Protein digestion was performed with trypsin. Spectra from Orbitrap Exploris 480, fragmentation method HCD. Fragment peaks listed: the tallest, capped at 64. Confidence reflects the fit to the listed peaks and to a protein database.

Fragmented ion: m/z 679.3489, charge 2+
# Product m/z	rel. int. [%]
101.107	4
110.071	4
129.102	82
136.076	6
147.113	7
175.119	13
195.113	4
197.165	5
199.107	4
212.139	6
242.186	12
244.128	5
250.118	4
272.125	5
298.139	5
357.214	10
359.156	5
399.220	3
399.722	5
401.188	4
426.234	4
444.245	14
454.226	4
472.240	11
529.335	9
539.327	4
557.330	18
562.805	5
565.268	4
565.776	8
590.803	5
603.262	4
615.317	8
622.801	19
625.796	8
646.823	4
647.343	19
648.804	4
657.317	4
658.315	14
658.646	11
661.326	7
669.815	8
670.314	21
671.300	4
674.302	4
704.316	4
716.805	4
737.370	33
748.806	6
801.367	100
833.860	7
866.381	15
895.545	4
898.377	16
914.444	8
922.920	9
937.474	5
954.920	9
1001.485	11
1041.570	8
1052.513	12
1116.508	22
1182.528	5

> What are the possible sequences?
IKDSLPTGSM[+15.9949]HR
ID confidence: firm

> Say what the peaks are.
101.11	imm. K
110.07	imm. H
175.12	y1
242.19	b2
357.21	b3
401.19	y7²⁺
426.23	b4-H2O
444.25	b4
529.34	a5
539.33	b5-H2O
557.33	b5
590.80	y11-CH4SO²⁺
603.26	y5
622.80	y11²⁺
704.32	y6
737.37	y7-CH4SO
801.37	y7
914.44	y8
1001.49	y9
1052.51	y10-CH4SO
1116.51	y10

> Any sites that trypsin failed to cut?
1, on the C-terminal side of K2.

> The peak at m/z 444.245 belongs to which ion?
That peak, m/z 444.245, is b4: the first 4 residues (IKDS), charge 1+.